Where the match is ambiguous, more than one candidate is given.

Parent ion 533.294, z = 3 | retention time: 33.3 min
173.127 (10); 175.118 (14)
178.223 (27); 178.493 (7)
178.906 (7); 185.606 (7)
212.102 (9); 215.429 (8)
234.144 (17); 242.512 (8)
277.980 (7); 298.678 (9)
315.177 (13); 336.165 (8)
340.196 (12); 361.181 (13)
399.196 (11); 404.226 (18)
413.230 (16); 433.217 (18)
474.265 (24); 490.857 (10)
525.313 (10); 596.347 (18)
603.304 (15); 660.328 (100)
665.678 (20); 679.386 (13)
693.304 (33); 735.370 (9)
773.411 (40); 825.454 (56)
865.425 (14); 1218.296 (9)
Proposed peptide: ASRPLATQLGELADR, probability 0.99
Monoisotopic mass: 1596.8584 Da | Matched intensity: 61% | Bond coverage: 9 of 14 | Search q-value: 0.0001 | Source protein: Transcriptional regulator, LuxR family protein (MSMEG_5651, A0R3Z6) | Position in protein: 190-204 | Precursor neutral mass: 1596.860 Da | Residues whose order the peaks leave open: A1-R3, P4-L5, T7-Q8, A13-D14
Assignments: y1 = 175.118, b6++ = 298.678, b3 = 315.177, b7-H2O++ = 340.196, y3 = 361.181, b8-H2O++ = 404.226, b8++ = 413.230, y4 = 474.265, b5 = 525.313, b6 = 596.347, y5 = 603.304, y6 = 660.328, b7-H2O = 679.386, y7 = 773.411, b8 = 825.454

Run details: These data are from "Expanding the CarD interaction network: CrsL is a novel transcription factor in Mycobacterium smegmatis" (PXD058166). Sample origin: Mycolicibacterium smegmatis. The sample: material: cells; genotype: ApeB-FLAG; treatment: anhydrotetracycline induction; dose: 10 ng/mL anhydrotetracycline; time: stationary phase (24 h); medium: Middlebrook 7H9 with 0.2% glycerol and 0.05% Tween 80; extract: anti-FLAG immunoprecipitation eluate. Proteins were subjected to digestion with trypsin. The peptide ions were fragmented by HCD; the mass spectrometer was Orbitrap Fusion Lumos.